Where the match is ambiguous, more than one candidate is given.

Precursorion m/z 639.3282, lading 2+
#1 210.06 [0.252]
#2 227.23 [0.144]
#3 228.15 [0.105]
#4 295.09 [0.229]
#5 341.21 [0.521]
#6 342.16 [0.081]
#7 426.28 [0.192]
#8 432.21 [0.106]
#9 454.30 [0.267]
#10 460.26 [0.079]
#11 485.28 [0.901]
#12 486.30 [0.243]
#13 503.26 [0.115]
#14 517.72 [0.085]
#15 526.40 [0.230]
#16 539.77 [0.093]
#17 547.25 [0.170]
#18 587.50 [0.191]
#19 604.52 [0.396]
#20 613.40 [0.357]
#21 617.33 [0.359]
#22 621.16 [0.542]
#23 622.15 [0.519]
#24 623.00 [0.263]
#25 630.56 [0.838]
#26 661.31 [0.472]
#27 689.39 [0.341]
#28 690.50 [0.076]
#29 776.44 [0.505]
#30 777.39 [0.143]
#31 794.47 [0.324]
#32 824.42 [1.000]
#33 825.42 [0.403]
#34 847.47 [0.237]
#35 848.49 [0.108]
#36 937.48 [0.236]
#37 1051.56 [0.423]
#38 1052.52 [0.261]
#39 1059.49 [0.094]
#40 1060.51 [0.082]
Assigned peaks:
547.25 y4
661.31 y5
824.42 y6
937.48 y7
1051.56 y8
526.40 y8²⁺
227.23 b2
341.21 b3
454.30 b4
617.33 b5
460.26 y7-H2O²⁺
426.28 a4
630.56 parent-H2O²⁺
825.42 y6+i
1052.52 y8+i
First choice: LLNLYND(+57.02)NNK, 55%; alternatively LLNLYNDNNK(+57.02), 5%
The site of the modification is ambiguous.
Neutral mass: 1276.642 Da

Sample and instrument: Material from Saccharomyces cerevisiae was analysed. Sample details: material: Snf2-GFP affinity purification; extract: GFP nanobody pull-down, in-gel trypsin digest. The peptides come from proteins digested with trypsin. Run on Orbitrap Fusion. MS2 resolution: low (0.5 m/z tolerance).